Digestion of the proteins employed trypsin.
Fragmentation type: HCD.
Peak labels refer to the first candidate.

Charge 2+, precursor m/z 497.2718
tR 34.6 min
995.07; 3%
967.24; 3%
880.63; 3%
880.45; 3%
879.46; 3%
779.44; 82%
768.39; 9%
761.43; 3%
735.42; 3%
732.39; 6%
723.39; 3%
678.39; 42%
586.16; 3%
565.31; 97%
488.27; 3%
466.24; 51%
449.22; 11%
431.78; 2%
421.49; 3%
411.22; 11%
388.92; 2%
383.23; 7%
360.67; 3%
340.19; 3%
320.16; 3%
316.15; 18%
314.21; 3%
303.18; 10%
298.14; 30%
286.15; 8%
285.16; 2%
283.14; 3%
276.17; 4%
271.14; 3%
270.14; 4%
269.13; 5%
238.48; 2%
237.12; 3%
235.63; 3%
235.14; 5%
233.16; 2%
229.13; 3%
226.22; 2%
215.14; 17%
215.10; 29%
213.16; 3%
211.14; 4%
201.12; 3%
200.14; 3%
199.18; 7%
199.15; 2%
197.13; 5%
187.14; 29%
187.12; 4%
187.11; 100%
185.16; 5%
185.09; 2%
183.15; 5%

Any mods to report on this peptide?
No, none.

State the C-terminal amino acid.
Arginine, written R.

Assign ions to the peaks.
y3 +GAR	303.18
y4 +Y	466.24
y5 +V	565.31
y6 +I	678.39
y7 +T	779.44
b2 +DV	215.10
b3 +T	316.15
y2-NH3	229.13
y3-NH3	286.15
y4-NH3	449.22
y7-H2O	761.43
b3-H2O	298.14
b4-H2O	411.22
a2	187.11
parent-H2O^2+	488.27
int. IV-CO	185.16
int. TI-CO	187.14
int. TI-H2O	197.13
int. VT	201.12
int. IV	213.16
int. TI	215.14
int. VTI	314.21
int. VYG	320.16

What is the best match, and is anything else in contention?
DVTIVYGAR - 99%